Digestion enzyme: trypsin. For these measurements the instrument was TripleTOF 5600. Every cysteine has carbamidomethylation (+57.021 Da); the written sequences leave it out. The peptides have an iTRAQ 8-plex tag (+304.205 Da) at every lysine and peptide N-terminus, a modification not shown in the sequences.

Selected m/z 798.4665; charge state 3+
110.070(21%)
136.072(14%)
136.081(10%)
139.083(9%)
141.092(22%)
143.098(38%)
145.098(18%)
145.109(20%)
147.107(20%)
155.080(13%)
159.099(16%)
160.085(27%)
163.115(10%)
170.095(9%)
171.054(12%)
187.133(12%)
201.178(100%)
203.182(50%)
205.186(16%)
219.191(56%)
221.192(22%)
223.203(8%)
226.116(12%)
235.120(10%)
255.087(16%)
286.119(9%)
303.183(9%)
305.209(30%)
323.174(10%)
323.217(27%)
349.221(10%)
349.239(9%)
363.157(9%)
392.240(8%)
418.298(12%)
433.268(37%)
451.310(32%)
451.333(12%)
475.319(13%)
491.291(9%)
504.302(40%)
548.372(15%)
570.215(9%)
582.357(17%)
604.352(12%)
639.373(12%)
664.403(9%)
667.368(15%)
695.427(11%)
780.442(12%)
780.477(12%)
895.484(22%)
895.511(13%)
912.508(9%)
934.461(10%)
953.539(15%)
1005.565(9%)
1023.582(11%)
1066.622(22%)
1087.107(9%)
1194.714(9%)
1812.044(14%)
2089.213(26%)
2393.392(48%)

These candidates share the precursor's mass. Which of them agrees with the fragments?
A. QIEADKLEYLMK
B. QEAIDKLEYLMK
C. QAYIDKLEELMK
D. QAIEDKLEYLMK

QAYIDKLEELMK, candidate C. Matched b and y ion counts: 4 for A, 4 for B, 11 for C and 5 for D.

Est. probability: 0.99
Fragment annotation: 433.268 b1 | 451.310 y1 | 504.302 b2 | 582.357 y2 | 639.373 a3 | 664.403 b6++ | 667.368 b3 | 780.442 b4 | 895.484 b5 | 953.539 y5 | 1066.622 y6 | 1812.044 b10 | 2393.392 precursor